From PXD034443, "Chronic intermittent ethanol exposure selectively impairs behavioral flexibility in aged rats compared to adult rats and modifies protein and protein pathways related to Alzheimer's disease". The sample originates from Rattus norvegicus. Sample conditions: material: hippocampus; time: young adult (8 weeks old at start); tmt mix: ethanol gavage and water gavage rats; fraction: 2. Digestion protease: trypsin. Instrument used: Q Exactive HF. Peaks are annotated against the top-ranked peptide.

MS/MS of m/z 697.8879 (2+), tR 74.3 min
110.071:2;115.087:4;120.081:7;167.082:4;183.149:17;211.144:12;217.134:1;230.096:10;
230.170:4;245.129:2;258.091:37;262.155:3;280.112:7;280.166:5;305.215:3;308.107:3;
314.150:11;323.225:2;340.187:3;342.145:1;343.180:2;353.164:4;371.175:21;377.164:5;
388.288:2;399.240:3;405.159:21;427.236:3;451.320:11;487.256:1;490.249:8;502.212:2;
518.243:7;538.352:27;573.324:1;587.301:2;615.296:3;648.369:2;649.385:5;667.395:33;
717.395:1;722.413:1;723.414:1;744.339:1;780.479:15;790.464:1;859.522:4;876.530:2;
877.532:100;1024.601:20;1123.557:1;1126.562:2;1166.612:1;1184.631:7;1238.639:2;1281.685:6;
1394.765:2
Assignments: [(451.320, "y1"), (538.352, "y2"), (667.395, "y3"), (780.479, "y4"), (877.532, "y5"), (1024.601, "y6"), (1184.631, "y7"), (1281.685, "y8"), (211.144, "b2"), (371.175, "b3"), (518.243, "b4"), (615.296, "b5"), (649.385, "y3-18"), (859.522, "y5-18"), (1166.612, "y7-18"), (353.164, "b3-18"), (183.149, "a2"), (343.180, "a3"), (490.249, "a4"), (587.301, "a5"), (1394.765, "precursor"), (217.134, "internal FP-28"), (230.096, "internal PC(+57.02)-28"), (245.129, "internal FP"), (258.091, "internal PC(+57.02)"), (280.112, "internal C(+57.02)F-28"), (308.107, "internal C(+57.02)F"), (340.187, "internal PIE"), (405.159, "internal PC(+57.02)F"), (487.256, "internal FPIE"), (502.212, "internal PC(+57.02)FP"), (744.339, "internal PC(+57.02)FPIE"), (120.081, "immonium F"), (305.215, "whole tag")]
Candidate peptides: {"IPC(+57.02)FPIESK(+304.21)": 0.99}
Bond coverage: 8 of 8
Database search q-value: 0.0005
Organism: Rattus norvegicus
Neutral mass: 1393.761 Da
Residues the ladder does not order: none